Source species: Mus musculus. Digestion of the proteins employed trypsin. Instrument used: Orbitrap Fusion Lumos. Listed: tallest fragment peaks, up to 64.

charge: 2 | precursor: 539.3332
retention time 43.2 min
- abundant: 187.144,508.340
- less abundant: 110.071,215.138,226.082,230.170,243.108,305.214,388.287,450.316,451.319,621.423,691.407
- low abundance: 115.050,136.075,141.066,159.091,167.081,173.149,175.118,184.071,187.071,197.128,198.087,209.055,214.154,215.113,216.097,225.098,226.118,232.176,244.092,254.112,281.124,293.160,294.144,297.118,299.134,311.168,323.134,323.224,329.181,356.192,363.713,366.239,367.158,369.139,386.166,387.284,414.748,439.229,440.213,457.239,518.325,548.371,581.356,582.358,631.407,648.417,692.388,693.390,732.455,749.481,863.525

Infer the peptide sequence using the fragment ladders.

Precursor: m/z 539.3332; charge: 2+; neutral mass: 1076.652 Da.

y ladder, starting at 19.018 for water plus a proton, read from the C-terminus:
y1 451.319: +432.301 = K(+304.21)
y2 508.340: +57.021 = G
y3 621.423: +113.083 = L/I
y4 749.481: +128.058 = Q
y5 863.525: +114.044 = N
Step from the last y ion to MH+: 214.13 = a mass that would fit L/I + T

b ladder (N-terminus first), start = proton (1.007):
b2 215.138: +214.131 = a mass that would fit L/I + T
b3 329.181: +114.043 = N
b4 457.239: +128.058 = Q
From: last b ion; to: whole peptide (MH+ - H2O); difference: 602.41 = a gap, left open

The steps fix [gap 214.131]NQLGK[TMTpro], where a mass stands for residues that they leave open. L = Leu or Ile.

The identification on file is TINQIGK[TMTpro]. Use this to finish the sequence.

Gap 214.131 -> TI (214.132)
Its calculated mass is 1076.651 Da, and the precursor gives 1076.652.

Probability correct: 98%
Fragment annotation: 451.319 = y_1, 508.340 = y_2, 621.423 = y_3, 749.481 = y_4, 863.525 = y_5, 215.138 = b_2, 329.181 = b_3, 457.239 = b_4, 732.455 = y_4-NH3, 197.128 = b_2-H2O, 311.168 = b_3-H2O, 439.229 = b_4-H2O, 440.213 = b_4-NH3, 187.144 = a_2, 215.113 = internal-NQ-CO, 243.108 = internal-NQ, 356.192 = internal-INQ, 305.214 = whole tag